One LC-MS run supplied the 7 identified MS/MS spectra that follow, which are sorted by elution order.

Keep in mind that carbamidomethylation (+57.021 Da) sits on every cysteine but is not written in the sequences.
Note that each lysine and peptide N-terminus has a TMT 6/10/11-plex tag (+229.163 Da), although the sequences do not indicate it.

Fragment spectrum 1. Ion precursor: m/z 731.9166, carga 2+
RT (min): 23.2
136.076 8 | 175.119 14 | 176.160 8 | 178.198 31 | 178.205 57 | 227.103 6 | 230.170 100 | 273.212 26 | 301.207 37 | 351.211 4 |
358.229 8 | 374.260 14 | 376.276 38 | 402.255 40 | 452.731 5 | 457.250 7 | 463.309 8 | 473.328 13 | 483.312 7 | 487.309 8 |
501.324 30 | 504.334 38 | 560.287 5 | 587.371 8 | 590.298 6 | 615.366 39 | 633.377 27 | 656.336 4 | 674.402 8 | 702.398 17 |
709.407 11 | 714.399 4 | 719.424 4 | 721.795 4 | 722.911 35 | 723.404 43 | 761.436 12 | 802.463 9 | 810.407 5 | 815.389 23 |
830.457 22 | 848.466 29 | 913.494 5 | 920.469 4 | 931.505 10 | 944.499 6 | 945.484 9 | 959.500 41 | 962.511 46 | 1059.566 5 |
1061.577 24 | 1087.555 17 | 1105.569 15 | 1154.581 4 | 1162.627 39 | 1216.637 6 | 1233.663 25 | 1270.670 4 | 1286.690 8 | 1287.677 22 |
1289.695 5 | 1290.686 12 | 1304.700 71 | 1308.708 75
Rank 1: ATVNSQEQK
Assignment confidence: almost certain, 99%
Chemical formula: C56[13C]8H109N15[15N]2O21
Precursor error: -0.4 ppm
Matched intensity: 62%
Cleavages seen: 8 of 8
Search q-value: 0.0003
Ions assigned: 376.276 y1, 504.334 y2, 633.377 y3, 761.436 y4, 848.466 y5, 962.511 y6, 1061.577 y7, 1162.627 y8, 301.207 b1, 402.255 b2, 501.324 b3, 615.366 b4, 702.398 b5, 830.457 b6, 959.500 b7, 1087.555 b8, 487.309 y2-NH3, 944.499 y6-H2O, 945.484 y6-NH3, 483.312 b3-H2O, 273.212 a1, 374.260 a2, 473.328 a3, 587.371 a4, 674.402 a5, 802.463 a6, 931.505 a7, 1059.566 a8, 722.911 parent-H2O^2, 723.404 parent-NH3^2, 230.170 cleaved tag

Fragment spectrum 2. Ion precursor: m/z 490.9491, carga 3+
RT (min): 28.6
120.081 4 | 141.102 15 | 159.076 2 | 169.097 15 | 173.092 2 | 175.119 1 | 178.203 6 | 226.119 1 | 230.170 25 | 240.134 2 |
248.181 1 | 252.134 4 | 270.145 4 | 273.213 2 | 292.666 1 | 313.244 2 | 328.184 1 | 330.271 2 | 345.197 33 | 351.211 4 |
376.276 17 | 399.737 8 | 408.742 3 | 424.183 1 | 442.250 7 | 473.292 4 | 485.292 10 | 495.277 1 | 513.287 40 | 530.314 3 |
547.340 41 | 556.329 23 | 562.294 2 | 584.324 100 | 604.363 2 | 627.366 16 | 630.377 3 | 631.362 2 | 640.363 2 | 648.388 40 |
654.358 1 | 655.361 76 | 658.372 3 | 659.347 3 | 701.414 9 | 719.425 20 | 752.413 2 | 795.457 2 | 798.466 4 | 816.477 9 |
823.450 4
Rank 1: DPAAAPATGNK
Assignment confidence: almost certain, 99%
Chemical formula: C58[13C]8H109N15[15N]2O20
Precursor error: +0.7 ppm
Matched intensity: 94%
Cleavages seen: 9 of 10
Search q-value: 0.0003
Ions assigned: 376.276 y1, 547.340 y3, 648.388 y4, 719.425 y5, 816.477 y6, 408.742 y6^2, 345.197 b1, 442.250 b2, 513.287 b3, 584.324 b4, 655.361 b5, 752.413 b6, 823.450 b7, 473.292 y2-NH3, 530.314 y3-NH3, 630.377 y4-H2O, 631.362 y4-NH3, 701.414 y5-H2O, 351.211 y5-H2O^2, 798.466 y6-H2O, 399.737 y6-H2O^2, 495.277 b3-H2O, 485.292 a3, 556.329 a4, 627.366 a5, 795.457 a7, 141.102 internal PA-CO, 159.076 internal TG, 169.097 internal PA, 173.092 internal AT, 240.134 internal PAA, 252.134 internal PAT-H2O, 270.145 internal PAT, 230.170 cleaved tag

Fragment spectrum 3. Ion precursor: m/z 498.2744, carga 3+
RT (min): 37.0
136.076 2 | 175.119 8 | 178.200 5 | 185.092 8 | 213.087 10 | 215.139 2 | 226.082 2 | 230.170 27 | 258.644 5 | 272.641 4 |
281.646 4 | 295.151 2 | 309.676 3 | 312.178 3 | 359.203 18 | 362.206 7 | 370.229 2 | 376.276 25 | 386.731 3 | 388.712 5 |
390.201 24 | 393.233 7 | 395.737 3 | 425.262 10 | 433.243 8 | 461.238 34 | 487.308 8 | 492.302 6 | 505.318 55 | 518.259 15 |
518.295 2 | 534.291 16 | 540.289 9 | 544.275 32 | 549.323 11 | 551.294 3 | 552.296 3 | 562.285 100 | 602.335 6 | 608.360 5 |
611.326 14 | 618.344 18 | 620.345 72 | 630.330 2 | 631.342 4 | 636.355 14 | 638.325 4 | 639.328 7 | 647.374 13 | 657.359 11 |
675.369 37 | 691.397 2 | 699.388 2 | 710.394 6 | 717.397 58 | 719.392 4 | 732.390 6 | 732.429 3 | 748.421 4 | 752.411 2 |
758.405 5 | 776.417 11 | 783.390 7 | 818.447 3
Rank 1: CATITPDEK
Assignment confidence: almost certain, 99%
Chemical formula: C58[13C]8H111N13[15N]2O21S
Precursor error: +0.3 ppm
Matched intensity: 74%
Cleavages seen: 8 of 8
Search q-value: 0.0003
Taxon: Mus musculus
Ions assigned: 376.276 y1, 505.318 y2, 620.345 y3, 717.397 y4, 359.203 y4^2, 818.447 y5, 390.201 b1, 461.238 b2, 562.285 b3, 675.369 b4, 776.417 b5, 487.308 y2-H2O, 602.335 y3-H2O, 699.388 y4-H2O, 544.275 b3-H2O, 657.359 b4-H2O, 758.405 b5-H2O, 362.206 a1, 433.243 a2, 534.291 a3, 647.374 a4, 748.421 a5, 185.092 internal PD-CO, 213.087 internal PD, 215.139 internal TI, 230.170 cleaved tag
Likely co-fragmented peptide: YVGSM[Oxidation]VADIHR/3 at m/z 498.26, with 175.119 y1, 312.178 y2, 425.262 y3, 492.302 b2, 540.289 y4, 549.323 b3, 611.326 y5, 636.355 b4, 710.394 y6, 783.390 b5

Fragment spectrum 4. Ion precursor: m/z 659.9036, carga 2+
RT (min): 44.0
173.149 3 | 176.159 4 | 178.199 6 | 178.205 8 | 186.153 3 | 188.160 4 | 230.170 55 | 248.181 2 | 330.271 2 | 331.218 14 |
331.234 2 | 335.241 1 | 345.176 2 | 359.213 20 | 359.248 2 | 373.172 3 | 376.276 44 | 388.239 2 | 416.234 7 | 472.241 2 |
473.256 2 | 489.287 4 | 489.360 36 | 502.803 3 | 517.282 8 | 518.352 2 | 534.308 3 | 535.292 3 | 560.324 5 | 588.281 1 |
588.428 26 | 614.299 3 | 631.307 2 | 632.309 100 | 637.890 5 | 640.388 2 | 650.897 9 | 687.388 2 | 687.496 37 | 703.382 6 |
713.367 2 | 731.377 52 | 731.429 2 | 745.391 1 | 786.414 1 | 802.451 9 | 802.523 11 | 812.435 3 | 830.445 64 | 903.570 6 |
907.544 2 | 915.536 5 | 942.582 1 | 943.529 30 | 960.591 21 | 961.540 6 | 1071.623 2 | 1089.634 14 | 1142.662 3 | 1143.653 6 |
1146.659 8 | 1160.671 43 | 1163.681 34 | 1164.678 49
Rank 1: EGTDVVIK
Assignment confidence: almost certain, 99%
Chemical formula: C53[13C]8H105N11[15N]2O18
Precursor error: +1.3 ppm
Matched intensity: 71%
Cleavages seen: 7 of 7
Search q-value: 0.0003
Taxon: Mus musculus
Ions assigned: 376.276 y1, 489.360 y2, 588.428 y3, 687.496 y4, 802.523 y5, 903.570 y6, 960.591 y7, 359.213 b1, 416.234 b2, 517.282 b3, 632.309 b4, 731.377 b5, 830.445 b6, 943.529 b7, 359.248 y1-NH3, 942.582 y7-H2O, 614.299 b4-H2O, 713.367 b5-H2O, 812.435 b6-H2O, 331.218 a1, 388.239 a2, 489.287 a3, 703.382 a5, 802.451 a6, 915.536 a7, 650.897 parent-H2O^2, 373.172 internal GTDV, 230.170 cleaved tag

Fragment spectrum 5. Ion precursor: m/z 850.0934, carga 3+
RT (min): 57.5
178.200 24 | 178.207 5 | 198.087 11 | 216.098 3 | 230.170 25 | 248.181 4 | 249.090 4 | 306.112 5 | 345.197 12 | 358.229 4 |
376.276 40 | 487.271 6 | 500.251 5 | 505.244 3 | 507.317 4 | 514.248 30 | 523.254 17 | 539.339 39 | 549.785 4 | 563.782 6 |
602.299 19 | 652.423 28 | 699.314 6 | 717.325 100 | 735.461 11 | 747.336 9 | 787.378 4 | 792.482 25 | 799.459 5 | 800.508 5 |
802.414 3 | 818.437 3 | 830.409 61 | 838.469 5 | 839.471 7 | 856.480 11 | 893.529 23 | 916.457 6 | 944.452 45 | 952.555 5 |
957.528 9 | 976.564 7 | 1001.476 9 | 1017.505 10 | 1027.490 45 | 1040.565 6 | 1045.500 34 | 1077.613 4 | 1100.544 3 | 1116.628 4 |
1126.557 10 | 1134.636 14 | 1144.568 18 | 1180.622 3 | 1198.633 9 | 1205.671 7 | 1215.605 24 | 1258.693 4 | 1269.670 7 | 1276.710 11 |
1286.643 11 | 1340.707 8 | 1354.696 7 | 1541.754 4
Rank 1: GAEDDLNTVAAGTM[Oxidation]TGM[Oxidation]LYK
Assignment confidence: almost certain, 99%
Chemical formula: C102[13C]8H180N24[15N]2O38S2
Precursor error: -0.7 ppm
Matched intensity: 74%
Cleavages seen: 16 of 19
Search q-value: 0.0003
Taxon: Mus musculus
Ions assigned: 376.276 y1, 539.339 y2, 652.423 y3, 799.459 y4, 856.480 y5, 957.528 y6, 358.229 b2, 487.271 b3, 602.299 b4, 717.325 b5, 830.409 b6, 944.452 b7, 1045.500 b8, 1144.568 b9, 1215.605 b10, 1286.643 b11, 735.461 y4-CH4SO, 792.482 y5-CH4SO, 893.529 y6-CH4SO, 1040.565 y7-CH4SO, 1198.633 y9-CH4SO, 1269.670 y10-CH4SO, 1340.707 y11-CH4SO, 699.314 b5-H2O, 1027.490 b8-H2O, 1126.557 b9-H2O, 802.414 a6, 916.457 a7, 1017.505 a8, 198.087 internal NT-H2O, 216.098 internal NT, 249.090 internal TM[Oxidation], 306.112 internal GTM[Oxidation], 230.170 cleaved tag

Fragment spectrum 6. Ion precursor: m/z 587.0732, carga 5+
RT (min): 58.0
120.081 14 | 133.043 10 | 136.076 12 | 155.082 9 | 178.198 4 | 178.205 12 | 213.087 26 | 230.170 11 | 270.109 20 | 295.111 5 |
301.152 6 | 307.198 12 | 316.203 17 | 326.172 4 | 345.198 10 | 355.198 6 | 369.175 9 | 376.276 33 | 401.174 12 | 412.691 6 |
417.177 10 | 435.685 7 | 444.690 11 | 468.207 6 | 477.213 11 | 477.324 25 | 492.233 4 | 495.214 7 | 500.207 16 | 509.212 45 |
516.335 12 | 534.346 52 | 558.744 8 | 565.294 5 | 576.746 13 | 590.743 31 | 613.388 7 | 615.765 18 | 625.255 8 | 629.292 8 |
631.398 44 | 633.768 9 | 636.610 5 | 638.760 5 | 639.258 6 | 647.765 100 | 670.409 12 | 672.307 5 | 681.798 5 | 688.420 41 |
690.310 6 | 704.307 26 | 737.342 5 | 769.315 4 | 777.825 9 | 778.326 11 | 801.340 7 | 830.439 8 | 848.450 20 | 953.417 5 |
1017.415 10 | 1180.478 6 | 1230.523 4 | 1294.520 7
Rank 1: DM[Oxidation]HGDSEYNIM[Oxidation]FGPDICGPGTK
Assignment confidence: almost certain, 99%
Chemical formula: C119[13C]8H193N29[15N]2O42S3
Precursor error: +0.2 ppm
Matched intensity: 84%
Cleavages seen: 16 of 21
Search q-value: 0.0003
Taxon: Mus musculus
Ions assigned: 376.276 y1, 477.324 y2, 534.346 y3, 631.398 y4, 316.203 y4^2, 688.420 y5, 848.450 y6, 345.198 b1, 492.233 b2, 629.292 b3, 801.340 b5, 401.174 b5^2, 444.690 b6^2, 1017.415 b7, 509.212 b7^2, 1180.478 b8, 590.743 b8^2, 1294.520 b9, 647.765 b9^2, 704.307 b10^2, 777.825 b11^2, 516.335 y3-H2O, 613.388 y4-H2O, 307.198 y4-H2O^2, 670.409 y5-H2O, 830.439 y6-H2O, 565.294 b3-CH4SO, 737.342 b5-CH4SO, 435.685 b6-H2O^2, 953.417 b7-CH4SO, 500.207 b7-H2O^2, 1230.523 b9-CH4SO, 638.760 b9-H2O^2, 639.258 b9-NH3^2, 769.315 b11-NH3^2, 155.082 internal GP, 213.087 internal PD, 270.109 internal GPD, 295.111 internal M[Oxidation]F, 326.172 internal PDI, 417.177 internal FGPD, 120.081 Imm-F, 133.043 Imm-C(cam), 136.076 Imm-Y, 230.170 cleaved tag, 778.326 b11^2+i

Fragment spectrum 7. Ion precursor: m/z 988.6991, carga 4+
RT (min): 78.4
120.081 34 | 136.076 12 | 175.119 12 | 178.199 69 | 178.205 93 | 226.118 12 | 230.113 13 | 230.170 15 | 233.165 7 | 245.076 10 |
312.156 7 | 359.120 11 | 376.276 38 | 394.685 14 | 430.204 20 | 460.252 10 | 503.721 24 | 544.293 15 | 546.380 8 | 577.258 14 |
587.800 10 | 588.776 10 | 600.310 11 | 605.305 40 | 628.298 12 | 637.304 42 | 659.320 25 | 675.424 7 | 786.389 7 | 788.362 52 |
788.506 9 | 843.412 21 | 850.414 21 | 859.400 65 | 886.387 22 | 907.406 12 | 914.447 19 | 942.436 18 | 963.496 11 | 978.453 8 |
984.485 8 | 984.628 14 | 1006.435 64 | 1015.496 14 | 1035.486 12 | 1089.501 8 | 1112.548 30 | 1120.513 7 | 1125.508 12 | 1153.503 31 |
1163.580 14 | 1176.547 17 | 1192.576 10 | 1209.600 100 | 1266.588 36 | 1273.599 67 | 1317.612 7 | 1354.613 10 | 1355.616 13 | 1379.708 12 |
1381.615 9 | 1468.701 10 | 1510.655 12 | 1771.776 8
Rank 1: AAGDDEAM[Oxidation]FIDENFCTALEYGLPPTAGWGM[Oxidation]GIDR
Assignment confidence: highly likely, 90%
Chemical formula: C169[13C]4H256N41[15N]O58S3
Precursor error: +0.8 ppm
Matched intensity: 65%
Cleavages seen: 16 of 33
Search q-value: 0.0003
Taxon: Mus musculus
Ions assigned: 175.119 y1, 460.252 y4, 907.406 y8, 978.453 y9, 1176.547 y11, 588.776 y11^2, 1273.599 y12, 637.304 y12^2, 544.293 b4, 659.320 b5, 788.362 b6, 859.400 b7, 1006.435 b8, 1153.503 b9, 1266.588 b10, 1381.615 b11, 1510.655 b12, 1771.776 b14, 600.310 y6-CH4SO, 786.389 y7-CH4SO, 843.412 y8-CH4SO, 914.447 y9-CH4SO, 1015.496 y10-CH4SO, 1112.548 y11-CH4SO, 1209.600 y12-CH4SO, 605.305 y12-CH4SO^2, 628.298 y12-H2O^2, 1379.708 y14-CH4SO, 942.436 b8-CH4SO, 1089.501 b9-CH4SO, 1317.612 b11-CH4SO, 1125.508 a9, 230.113 internal TAG, 245.076 internal DE, 359.120 internal DEN, 120.081 Imm-F, 136.076 Imm-Y, 230.170 cleaved tag

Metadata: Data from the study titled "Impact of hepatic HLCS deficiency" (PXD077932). The sample was taken from Mus musculus. Sample conditions: run type: fraction series; material: liver; genotype: Hlcs floxed; time: 24 h fasted; tmt mix: eGFP-injected control and iCre-injected Hlcs liver knockout; fraction: 16. Proteins were subjected to digestion with trypsin. Spectra were acquired by HCD fragmentation; the instrument was Orbitrap Fusion Lumos.